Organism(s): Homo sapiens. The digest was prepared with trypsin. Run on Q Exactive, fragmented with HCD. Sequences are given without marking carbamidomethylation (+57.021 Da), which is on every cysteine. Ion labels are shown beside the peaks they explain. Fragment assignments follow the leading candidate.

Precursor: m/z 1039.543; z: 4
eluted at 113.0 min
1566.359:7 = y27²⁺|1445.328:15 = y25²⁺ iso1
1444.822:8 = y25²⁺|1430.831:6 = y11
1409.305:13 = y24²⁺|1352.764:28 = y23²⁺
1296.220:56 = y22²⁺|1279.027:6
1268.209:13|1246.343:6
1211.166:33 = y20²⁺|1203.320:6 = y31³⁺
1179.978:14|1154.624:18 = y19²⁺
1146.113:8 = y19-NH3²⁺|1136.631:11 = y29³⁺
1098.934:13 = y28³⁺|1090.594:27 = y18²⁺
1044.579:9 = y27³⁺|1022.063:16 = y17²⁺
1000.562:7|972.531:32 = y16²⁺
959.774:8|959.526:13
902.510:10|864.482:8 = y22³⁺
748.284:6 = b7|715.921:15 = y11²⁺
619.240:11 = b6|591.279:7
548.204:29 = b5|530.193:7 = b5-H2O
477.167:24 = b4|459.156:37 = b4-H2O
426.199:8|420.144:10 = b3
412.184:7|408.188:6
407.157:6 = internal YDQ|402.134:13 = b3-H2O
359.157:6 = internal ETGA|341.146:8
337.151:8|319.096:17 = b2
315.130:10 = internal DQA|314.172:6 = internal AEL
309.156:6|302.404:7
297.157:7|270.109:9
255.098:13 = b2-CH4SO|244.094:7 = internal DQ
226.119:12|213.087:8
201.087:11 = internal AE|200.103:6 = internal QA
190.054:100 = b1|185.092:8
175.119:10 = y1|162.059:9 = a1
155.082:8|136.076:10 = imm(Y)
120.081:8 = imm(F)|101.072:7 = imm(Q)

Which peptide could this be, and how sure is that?
[Acetyl]-M[Oxidation]ETGAAELYDQALLGILQHVGNVQDFLRVLFGFLYR
Match probability: 0.99